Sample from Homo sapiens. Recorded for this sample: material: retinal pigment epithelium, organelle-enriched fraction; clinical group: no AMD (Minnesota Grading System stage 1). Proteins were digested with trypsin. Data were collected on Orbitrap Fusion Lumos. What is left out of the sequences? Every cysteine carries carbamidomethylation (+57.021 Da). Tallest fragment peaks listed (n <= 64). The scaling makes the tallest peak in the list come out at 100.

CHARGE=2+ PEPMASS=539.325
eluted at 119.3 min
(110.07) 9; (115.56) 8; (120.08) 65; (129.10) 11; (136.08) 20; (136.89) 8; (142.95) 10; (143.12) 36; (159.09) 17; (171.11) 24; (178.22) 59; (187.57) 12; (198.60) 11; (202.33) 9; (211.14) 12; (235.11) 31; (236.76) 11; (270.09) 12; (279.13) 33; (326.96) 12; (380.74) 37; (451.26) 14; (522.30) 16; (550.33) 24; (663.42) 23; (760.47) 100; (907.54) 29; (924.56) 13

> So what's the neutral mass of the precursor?
Neutral mass = 2 × (m/z − 1.00728) = 1076.635 Da.

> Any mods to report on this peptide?
None.

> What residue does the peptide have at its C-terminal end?
Residue: arginine (R).

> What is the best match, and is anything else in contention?
AVFPLLYVR
Confidence in the match: confident
Competing matches: none in contention

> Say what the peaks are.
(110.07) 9 [none]; (115.56) 8 [none]; (120.08) 65 [immonium F]; (129.10) 11 [none]; (136.08) 20 [immonium Y]; (136.89) 8 [none]; (142.95) 10 [none]; (143.12) 36 [a2]; (159.09) 17 [none]; (171.11) 24 [b2]; (178.22) 59 [none]; (187.57) 12 [none]; (198.60) 11 [none]; (202.33) 9 [none]; (211.14) 12 [internal PL]; (235.11) 31 [none]; (236.76) 11 [none]; (270.09) 12 [none]; (279.13) 33 [none]; (326.96) 12 [none]; (380.74) 37 [y6 2+]; (451.26) 14 [none]; (522.30) 16 [none]; (550.33) 24 [y4]; (663.42) 23 [y5]; (760.47) 100 [y6]; (907.54) 29 [y7]; (924.56) 13 [none]